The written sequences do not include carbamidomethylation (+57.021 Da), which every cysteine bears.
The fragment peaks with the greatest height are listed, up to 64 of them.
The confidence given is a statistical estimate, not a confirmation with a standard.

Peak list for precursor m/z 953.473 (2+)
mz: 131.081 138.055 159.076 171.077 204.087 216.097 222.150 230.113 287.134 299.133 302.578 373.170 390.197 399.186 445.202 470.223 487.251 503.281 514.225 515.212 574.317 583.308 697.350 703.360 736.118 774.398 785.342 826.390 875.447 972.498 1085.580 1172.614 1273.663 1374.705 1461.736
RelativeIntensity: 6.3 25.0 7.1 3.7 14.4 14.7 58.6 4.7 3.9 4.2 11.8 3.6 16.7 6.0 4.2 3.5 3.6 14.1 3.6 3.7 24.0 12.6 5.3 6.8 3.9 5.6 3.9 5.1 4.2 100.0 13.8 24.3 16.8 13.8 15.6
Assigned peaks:
ion	m/z
y9	972.498
y11	1172.614
y5	574.317
y12	1273.663
y3	390.197
y14	1461.736
int. NT	216.097
y4	503.281
y10	1085.580
y13	1374.705
int. PTAEAL	583.308
b2	159.076
y6	703.360
a2	131.081
int. PTAE	399.186
y7	774.398
b3	230.113
b5	445.202
y8	875.447
int. ANT	287.134
b6-NH3	515.212
y3-NH3	373.170
b6-H2O	514.225
int. PTAEA	470.223
Assignment: SAANTSTTSLPTAEALNEK (99%)
Modifications: none; Intensity explained: 70%; Bonds covered: 14 of 18; From protein: Uncharacterized protein (KK1_018367, A0A151T9S7); Residues: 19-37; Species: Cajanus cajan; Precursor neutral mass: 1904.931 Da; Cleavage: one end was not made by the enzyme

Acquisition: Biological source: Cajanus cajan. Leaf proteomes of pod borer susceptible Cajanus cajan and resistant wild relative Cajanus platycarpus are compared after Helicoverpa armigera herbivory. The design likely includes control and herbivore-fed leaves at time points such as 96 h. Sample details: material: leaf. The peptides result from digestion with trypsin. The instrument used was Q Exactive HF.